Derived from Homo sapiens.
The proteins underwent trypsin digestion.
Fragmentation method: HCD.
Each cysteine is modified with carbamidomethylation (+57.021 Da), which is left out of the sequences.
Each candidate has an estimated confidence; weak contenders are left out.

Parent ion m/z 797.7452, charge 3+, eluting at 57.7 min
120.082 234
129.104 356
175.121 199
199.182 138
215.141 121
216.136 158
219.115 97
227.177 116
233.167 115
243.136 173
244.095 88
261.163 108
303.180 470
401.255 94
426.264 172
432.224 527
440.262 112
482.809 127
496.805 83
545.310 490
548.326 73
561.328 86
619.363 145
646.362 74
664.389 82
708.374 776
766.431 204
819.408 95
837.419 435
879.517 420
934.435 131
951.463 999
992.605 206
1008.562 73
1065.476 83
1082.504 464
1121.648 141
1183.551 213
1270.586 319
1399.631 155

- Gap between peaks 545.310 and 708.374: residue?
  Observed difference: 163.064. Matching residue: tyrosine (Y). Residue mass: 163.063.

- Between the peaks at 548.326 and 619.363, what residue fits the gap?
  The gap amounts to 71.037; the matching residue is alanine (A) at residue mass 71.037.

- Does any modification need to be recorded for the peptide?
  None to report.

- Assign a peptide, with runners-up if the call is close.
  SKGKFAFLLESTMNEYIEQR
ID confidence: 99%
Not ruled out: -

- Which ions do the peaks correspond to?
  [(175.121, "y1"), (303.180, "y2"), (432.224, "y3"), (545.310, "y4"), (708.374, "y5"), (837.419, "y6"), (951.463, "y7"), (1082.504, "y8"), (1183.551, "y9"), (1270.586, "y10"), (1399.631, "y11"), (216.136, "b2"), (401.255, "b4"), (548.326, "b5"), (619.363, "b6"), (766.431, "b7"), (879.517, "b8"), (440.262, "b8²⁺"), (992.605, "b9"), (496.805, "b9²⁺"), (1121.648, "b10"), (561.328, "b10²⁺"), (819.408, "y6-H2O"), (934.435, "y7-NH3"), (1065.476, "y8-NH3"), (646.362, "b12-H2O²⁺"), (199.182, "int. LL-CO"), (215.141, "int. LE-CO"), (219.115, "int. FA"), (227.177, "int. LL"), (233.167, "int. FL-CO"), (243.136, "int. LE"), (244.095, "int. NE"), (261.163, "int. FL"), (120.082, "imm. F")]

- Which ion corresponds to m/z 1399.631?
  Peak at m/z 1399.631, assigned y11: the last 11 residues (ESTMNEYIEQR), charge 1+.

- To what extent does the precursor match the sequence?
  From the calculated m/z, 797.7386, an error of +8.2 ppm follows.

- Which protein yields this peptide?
  Glutamate receptor 3 (GRIA3, P42263), residues 728 to 747 (other genes whose proteins hold it: 1).

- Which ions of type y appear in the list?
  y1, y2, y3, y4, y5, y6, y7, y8, y9, y10 and y11.